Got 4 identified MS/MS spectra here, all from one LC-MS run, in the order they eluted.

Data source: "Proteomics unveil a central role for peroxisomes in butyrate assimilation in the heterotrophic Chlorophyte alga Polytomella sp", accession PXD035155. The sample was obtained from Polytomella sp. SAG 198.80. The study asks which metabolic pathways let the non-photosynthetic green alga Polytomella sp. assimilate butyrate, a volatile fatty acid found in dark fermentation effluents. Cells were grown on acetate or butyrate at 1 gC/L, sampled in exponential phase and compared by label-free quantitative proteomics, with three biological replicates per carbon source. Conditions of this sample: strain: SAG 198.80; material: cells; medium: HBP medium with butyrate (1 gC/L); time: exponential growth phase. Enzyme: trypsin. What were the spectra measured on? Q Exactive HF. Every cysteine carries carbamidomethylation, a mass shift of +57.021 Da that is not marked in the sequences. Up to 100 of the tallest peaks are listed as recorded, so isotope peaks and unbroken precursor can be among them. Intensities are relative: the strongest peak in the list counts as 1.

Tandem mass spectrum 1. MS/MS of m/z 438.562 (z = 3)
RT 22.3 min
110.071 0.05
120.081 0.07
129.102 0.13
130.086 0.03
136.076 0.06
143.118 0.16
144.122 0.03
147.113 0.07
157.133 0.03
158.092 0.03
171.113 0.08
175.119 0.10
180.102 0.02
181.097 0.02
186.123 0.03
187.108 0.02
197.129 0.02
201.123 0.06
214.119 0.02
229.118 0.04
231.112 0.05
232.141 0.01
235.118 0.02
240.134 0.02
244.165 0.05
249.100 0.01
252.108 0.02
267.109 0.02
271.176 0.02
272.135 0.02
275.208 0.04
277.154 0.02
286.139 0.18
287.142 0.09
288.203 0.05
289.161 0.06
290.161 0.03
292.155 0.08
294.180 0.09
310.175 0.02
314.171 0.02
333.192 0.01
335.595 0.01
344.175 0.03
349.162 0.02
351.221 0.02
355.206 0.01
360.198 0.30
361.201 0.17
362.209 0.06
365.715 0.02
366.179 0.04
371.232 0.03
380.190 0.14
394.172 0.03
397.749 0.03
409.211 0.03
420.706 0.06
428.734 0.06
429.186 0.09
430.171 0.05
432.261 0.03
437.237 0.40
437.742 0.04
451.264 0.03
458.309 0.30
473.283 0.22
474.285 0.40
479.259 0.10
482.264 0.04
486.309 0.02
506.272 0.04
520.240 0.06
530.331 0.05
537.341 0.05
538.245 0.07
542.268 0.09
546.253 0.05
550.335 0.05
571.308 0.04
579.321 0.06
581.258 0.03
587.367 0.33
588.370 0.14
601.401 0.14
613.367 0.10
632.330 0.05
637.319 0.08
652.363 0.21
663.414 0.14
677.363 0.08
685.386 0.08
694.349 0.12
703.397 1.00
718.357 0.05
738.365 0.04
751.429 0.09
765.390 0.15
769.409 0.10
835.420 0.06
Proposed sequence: LEHVPTVEDFK
Estimated probability: 90%
Competing matches: none
Modified residues: none
Molecular formula: C60H92N14O19
Observed mass: 1312.664 Da
Fragment matches: 110.07 imm. H, 120.08 imm. F, 129.10 y1-H2O, 130.09 y1-NH3, 147.11 y1, 240.13 b4 2+, 277.15 y2-NH3, 294.18 y2, 380.19 b3, 409.21 y3, 451.26 a4, 479.26 b4, 520.24 y4-H2O, 538.25 y4, 637.32 y5, 677.36 b6, 738.37 y6, 835.42 y7

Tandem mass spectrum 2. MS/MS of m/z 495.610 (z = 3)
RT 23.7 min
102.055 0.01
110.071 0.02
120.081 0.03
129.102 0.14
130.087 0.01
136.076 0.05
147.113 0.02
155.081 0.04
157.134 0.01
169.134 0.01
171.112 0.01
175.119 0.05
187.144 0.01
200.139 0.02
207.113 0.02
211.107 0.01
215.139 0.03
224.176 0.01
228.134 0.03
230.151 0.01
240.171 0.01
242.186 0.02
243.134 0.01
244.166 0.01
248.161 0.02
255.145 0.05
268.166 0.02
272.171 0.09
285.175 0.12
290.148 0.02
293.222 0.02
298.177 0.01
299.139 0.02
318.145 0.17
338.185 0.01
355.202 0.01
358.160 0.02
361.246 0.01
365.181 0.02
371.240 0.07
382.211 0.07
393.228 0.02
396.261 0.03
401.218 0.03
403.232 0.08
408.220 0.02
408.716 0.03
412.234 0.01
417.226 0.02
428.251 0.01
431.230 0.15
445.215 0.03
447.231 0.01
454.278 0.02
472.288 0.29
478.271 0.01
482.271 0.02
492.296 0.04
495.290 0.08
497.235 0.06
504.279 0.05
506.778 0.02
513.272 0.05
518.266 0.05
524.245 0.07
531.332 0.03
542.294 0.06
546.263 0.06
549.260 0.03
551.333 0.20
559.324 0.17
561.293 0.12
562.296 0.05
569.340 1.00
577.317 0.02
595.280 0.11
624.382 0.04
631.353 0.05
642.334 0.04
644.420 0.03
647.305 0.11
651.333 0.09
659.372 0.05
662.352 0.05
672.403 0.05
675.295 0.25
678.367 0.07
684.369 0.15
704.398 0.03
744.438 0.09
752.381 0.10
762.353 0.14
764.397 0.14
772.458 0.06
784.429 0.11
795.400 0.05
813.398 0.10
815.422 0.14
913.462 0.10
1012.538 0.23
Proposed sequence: KLPGYLEDPTVPR
Estimated probability: 99%
Competing matches: none
Modified residues: none
Molecular formula: C68H109N17O20
Protein: Glucose-6-phosphate 1-dehydrogenase (PPAR00522_LOCUS2316, A0A7S0UPM6)
Location: 391-403
Observed mass: 1483.808 Da
Fragment matches: 102.06 imm. E, 136.08 imm. Y, 155.08 PG internal, 175.12 y1, 215.14 LE-CO internal, 224.18 b2-H2O, 228.13 y4-NH3 2+, 242.19 b2, 243.13 LE internal, 255.15 y2-NH3, 268.17 LPG internal, 272.17 y2, 285.18 y5 2+, 298.18 PTV internal, 318.15 PGY internal, 358.16 LED internal, 371.24 y3, 396.26 b4, 431.23 LPGY internal, 454.28 y4-H2O, 472.29 y4, 531.33 a5, 542.29 b5-NH3, 551.33 y5-H2O, 559.32 b5, 569.34 y5, 672.40 b6, 675.30 PGYLED internal, 684.37 y6, 784.43 b7-NH3, 795.40 y7-H2O

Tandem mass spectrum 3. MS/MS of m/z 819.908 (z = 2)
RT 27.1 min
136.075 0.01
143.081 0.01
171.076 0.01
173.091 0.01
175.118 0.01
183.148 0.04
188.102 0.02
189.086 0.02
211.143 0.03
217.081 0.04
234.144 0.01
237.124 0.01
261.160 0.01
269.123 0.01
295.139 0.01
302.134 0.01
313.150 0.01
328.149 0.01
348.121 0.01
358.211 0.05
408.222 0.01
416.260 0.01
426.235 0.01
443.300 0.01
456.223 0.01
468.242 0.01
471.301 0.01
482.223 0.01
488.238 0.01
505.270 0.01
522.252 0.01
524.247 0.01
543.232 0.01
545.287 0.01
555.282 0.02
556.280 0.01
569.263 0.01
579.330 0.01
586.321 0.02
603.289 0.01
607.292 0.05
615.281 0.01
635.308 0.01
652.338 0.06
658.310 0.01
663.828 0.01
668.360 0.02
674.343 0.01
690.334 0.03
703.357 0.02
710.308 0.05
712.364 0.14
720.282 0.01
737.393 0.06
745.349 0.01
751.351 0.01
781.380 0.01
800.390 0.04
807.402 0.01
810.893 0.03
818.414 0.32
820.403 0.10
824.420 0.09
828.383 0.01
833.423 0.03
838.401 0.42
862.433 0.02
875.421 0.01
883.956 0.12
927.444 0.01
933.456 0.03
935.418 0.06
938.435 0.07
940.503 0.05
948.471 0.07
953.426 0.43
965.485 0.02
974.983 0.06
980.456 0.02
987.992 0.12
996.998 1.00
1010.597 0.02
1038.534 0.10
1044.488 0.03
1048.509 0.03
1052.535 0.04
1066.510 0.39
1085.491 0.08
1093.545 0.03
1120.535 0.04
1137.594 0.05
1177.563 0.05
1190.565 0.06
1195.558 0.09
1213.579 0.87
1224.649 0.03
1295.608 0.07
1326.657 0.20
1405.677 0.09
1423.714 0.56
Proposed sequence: NTPIFIDGEFRDSK
Estimated probability: 99%
Competing matches: none
Modified residues: none
Molecular formula: C73H111N19O24
Protein: methylmalonate-semialdehyde dehydrogenase (CoA acylating) (PPAR00522_LOCUS416, A0A7S0UIT6)
Location: 41-54
Observed mass: 1637.801 Da
Fragment matches: 183.15 PI-CO internal, 188.10 a2, 211.14 PI internal, 234.14 y2, 261.16 IF internal, 295.14 b3-H2O, 313.15 b3, 358.21 PIF internal, 408.22 b4-H2O, 426.24 b4, 488.24 y4-NH3, 505.27 y4, 586.32 PIFID internal, 607.29 y10 2+, 635.31 y5-NH3, 652.34 y5, 663.83 y11 2+, 703.36 y12-H2O 2+, 712.36 y12 2+, 781.38 y6, 810.89 p-H2O 2+, 838.40 y7, 935.42 y8-H2O, 953.43 y8, 1048.51 y9-H2O, 1066.51 y9, 1195.56 y10-H2O, 1213.58 y10, 1326.66 y11, 1405.68 b12, 1423.71 y12

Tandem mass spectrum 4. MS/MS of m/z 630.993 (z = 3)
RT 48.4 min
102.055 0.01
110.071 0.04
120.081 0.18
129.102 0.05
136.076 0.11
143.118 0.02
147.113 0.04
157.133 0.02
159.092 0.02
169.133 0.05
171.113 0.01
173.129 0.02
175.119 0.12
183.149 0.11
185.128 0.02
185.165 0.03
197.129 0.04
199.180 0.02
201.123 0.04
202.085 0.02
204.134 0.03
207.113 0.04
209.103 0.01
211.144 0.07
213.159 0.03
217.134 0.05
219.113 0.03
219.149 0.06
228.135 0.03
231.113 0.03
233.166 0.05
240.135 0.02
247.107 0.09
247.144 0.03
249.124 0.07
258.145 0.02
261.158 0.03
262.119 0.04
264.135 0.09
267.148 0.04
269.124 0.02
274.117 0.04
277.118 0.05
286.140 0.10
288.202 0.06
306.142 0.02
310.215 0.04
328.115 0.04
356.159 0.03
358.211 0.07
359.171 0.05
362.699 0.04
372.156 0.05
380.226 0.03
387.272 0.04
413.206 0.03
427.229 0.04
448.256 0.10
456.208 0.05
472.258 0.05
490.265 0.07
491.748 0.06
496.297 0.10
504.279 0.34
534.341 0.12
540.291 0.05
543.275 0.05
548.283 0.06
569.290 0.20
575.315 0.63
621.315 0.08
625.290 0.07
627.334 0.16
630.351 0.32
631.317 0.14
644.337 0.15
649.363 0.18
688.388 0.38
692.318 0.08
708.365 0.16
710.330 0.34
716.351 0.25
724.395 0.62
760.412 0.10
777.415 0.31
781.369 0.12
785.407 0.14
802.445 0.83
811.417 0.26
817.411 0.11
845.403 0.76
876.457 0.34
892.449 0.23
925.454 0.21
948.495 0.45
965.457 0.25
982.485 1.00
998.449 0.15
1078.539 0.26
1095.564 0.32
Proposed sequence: QYPIFFIGNSPMAHLR
Estimated probability: 99%
Competing matches: none
Modified residues: none
Molecular formula: C89H131N23O21S
Protein: Ribosomal protein L46 N-terminal domain-containing protein (PPAR00522_LOCUS7739, A0A7S0YE10)
Location: 164-179
Observed mass: 1889.957 Da
Fragment matches: 110.07 imm. H, 120.08 imm. F, 136.08 imm. Y, 175.12 y1, 240.14 y4-NH3 2+, 264.14 a2, 274.12 b2-H2O, 288.20 y2, 358.21 PIF internal, 362.70 y6 2+, 372.16 b3-NH3, 491.75 y9 2+, 496.30 y4, 548.28 y10 2+, 627.33 y5, 724.40 y6, 811.42 y7, 892.45 b7-NH3, 925.45 y8, 948.50 b8-H2O, 965.46 y9-NH3, 982.49 y9, 1078.54 y10-NH3, 1095.56 y10